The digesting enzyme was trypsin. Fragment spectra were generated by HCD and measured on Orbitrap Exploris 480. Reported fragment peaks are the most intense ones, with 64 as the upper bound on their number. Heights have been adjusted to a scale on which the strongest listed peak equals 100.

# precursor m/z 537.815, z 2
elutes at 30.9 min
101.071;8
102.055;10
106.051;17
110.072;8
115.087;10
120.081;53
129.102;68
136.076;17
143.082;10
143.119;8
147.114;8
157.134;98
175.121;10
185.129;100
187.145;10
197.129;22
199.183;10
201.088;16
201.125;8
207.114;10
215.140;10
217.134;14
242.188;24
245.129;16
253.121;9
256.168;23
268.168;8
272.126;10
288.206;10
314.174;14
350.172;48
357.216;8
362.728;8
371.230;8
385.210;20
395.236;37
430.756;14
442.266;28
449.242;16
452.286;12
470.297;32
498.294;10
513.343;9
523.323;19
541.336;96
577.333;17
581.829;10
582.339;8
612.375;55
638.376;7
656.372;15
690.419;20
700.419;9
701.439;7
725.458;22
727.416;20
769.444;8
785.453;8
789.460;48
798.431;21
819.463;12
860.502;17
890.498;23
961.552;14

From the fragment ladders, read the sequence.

The precursor appears at m/z 537.815 with charge 2+; its neutral mass is 1073.615 Da.

Start at 19.018 (water plus a proton) and follow the y series from the C-terminus:
y1 106.051: +87.033 = S
y2 253.121: +147.070 = F
y3 350.172: +97.051 = P
y4 449.242: +99.070 = V
y5 577.333: +128.091 = K
y6 690.419: +113.086 = L/I
y7 819.463: +129.044 = E
y8 890.498: +71.035 = A
y9 961.552: +71.054 = A
From the last y ion to the whole peptide (MH+): 113.07 = L/I

b ions, from the N-terminus, starting at a proton (1.007):
b2 185.129: +184.122 = a gap, perhaps A + L/I
b3 256.168: +71.039 = A
b4 385.210: +129.042 = E
b5 498.294: +113.084 = L/I
b7 725.458: +227.164 = a gap, perhaps K + V
Gap from the last b ion to MH+ - H2O: 331.15 = an unresolved gap

The matching sequence is IAAELKVPFS, which has a calculated mass of 1073.612 Da. The masses do not tell L from I, so that choice is not read from the ladders.

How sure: very strong, 99%
Peak labels: 102.055 imm. E; 106.051 y1; 120.081 imm. F; 157.134 a2; 185.129 b2; 253.121 y2; 256.168 b3; 272.126 internal-AAE; 314.174 internal-AEL; 350.172 y3; 357.216 a4; 371.230 internal-ELK; 385.210 b4; 442.266 internal-AELK; 449.242 y4; 470.297 a5; 498.294 b5; 577.333 y5; 690.419 y6; 725.458 b7; 819.463 y7; 890.498 y8; 961.552 y9